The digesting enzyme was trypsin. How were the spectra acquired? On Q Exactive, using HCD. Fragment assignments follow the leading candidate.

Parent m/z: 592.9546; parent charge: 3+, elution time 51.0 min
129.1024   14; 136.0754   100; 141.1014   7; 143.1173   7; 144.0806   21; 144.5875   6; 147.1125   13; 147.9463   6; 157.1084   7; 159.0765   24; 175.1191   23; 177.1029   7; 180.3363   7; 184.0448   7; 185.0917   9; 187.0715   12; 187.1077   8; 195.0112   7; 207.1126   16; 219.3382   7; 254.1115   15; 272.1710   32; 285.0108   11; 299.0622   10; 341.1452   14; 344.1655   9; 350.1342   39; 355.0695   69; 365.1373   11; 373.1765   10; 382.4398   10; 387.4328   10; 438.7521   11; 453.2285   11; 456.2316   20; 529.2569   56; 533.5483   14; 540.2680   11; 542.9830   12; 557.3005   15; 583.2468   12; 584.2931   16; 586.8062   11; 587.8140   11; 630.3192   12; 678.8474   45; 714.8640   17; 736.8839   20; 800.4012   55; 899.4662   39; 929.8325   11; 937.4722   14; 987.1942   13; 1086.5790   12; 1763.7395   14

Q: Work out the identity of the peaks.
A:
m/z 136.0754: Imm-Y
m/z 157.1084: y1-H2O
m/z 159.0765: a2
m/z 175.1191: y1
m/z 187.0715: b2
m/z 350.1342: b3
m/z 456.2316: y4
m/z 586.8062: y12^2+
m/z 630.3192: y13^2+
m/z 678.8474: y14^2+
m/z 800.4012: y8
m/z 899.4662: y9

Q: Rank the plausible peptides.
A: DAYAPSSSVVGTSVGSHR
Chance of being right: 0.99
Other candidates: none

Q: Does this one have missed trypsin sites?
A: No.

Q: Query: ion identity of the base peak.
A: The peak at m/z 136.0754 is the ion Imm-Y, which here means the immonium ion of tyrosine.